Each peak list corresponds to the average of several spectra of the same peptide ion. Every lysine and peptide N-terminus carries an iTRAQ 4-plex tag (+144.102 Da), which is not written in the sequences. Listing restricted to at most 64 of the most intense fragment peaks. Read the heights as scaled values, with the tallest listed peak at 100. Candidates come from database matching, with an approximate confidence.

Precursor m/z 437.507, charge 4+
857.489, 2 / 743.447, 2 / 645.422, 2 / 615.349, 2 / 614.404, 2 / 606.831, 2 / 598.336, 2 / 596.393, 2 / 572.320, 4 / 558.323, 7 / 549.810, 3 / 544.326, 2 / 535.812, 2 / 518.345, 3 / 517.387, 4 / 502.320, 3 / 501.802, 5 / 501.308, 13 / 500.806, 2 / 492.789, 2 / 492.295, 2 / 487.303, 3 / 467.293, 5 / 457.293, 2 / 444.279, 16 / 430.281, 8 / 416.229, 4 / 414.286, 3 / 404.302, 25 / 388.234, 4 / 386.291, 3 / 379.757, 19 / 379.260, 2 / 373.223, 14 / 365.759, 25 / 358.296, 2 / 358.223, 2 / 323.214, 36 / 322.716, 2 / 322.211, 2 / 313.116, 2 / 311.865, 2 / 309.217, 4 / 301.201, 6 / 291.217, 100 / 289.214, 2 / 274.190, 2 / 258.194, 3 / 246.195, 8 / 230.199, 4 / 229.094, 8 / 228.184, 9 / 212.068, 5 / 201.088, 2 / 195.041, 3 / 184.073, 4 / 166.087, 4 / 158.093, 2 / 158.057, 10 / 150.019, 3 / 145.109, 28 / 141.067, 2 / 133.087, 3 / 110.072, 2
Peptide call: IDKLENNNNLK
Chance of being right: 0.99
Other possibilities: none in contention
Elemental formula: C67[13C]9H131N20[15N]3O23
Theoretical neutral mass: 1746.0001 Da
Peaks accounted for:
m/z 145.109: tag ion
m/z 229.094: NN internal
m/z 230.199: a1
m/z 258.194: b1
m/z 274.190: y1-17
m/z 291.217: y1
m/z 323.214: b3^2+
m/z 373.223: b2
m/z 379.757: b4^2+
m/z 386.291: y2-18
m/z 388.234: DK internal
m/z 404.302: y2
m/z 444.279: b5^2+
m/z 492.295: b6-18^2+
m/z 492.789: b6-17^2+
m/z 518.345: y3
m/z 549.810: b7-17^2+
m/z 558.323: b7^2+
m/z 606.831: b8-17^2+
m/z 615.349: b8^2+
m/z 645.422: b3

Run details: Species sampled: Plasmodium falciparum. Which fragmentation method? HCD.